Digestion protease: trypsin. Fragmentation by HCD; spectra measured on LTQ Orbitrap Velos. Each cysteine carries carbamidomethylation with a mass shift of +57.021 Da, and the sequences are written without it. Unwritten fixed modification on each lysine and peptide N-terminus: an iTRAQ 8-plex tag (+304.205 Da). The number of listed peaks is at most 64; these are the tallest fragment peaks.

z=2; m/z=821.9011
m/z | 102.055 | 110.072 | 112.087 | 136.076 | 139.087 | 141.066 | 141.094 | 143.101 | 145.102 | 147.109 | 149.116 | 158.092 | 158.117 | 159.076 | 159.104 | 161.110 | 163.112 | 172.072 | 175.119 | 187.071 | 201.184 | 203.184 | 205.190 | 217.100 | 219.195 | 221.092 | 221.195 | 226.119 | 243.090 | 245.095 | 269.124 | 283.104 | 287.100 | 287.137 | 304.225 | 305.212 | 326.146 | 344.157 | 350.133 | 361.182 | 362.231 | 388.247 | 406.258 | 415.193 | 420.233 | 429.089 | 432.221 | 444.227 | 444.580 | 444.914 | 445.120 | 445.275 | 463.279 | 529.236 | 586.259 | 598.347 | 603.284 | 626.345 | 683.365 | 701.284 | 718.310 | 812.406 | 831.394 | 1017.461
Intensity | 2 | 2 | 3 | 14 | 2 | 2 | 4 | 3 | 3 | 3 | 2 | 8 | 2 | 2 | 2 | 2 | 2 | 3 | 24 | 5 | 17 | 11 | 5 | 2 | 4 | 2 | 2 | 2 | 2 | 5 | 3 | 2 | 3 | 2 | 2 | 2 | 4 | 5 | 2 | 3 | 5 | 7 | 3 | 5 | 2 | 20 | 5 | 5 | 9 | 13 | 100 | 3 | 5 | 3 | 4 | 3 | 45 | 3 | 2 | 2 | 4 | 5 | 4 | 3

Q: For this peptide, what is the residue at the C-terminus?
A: Arginine, i.e. R.

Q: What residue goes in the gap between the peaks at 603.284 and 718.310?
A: Subtraction gives 115.026, which matches the residue mass of asparagine (N) with deamidation (115.027).

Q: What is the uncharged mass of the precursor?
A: 1641.788 Da = 2 × (m/z − 1.00728).

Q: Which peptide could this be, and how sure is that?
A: {"TGYGEIN(deam)GNAGER": "99%"}

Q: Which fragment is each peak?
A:
E immonium: 102.055
R-NH3 immonium: 112.087
Y immonium: 136.076
y1-NH3: 158.092
y1: 175.119
internal N(deam)GN: 287.100
y2-NH3: 287.137
cleaved tag: 305.212
y3-NH3: 344.157
internal YGE: 350.133
y3: 361.182
b1: 406.258
y4-NH3: 415.193
y4: 432.221
b2-H2O: 445.275
b2: 463.279
y5-NH3: 529.236
y6-NH3: 586.259
a3: 598.347
y6: 603.284
b3: 626.345
b4: 683.365
y7-NH3: 701.284
y7: 718.310
b5: 812.406
y8: 831.394
y10: 1017.461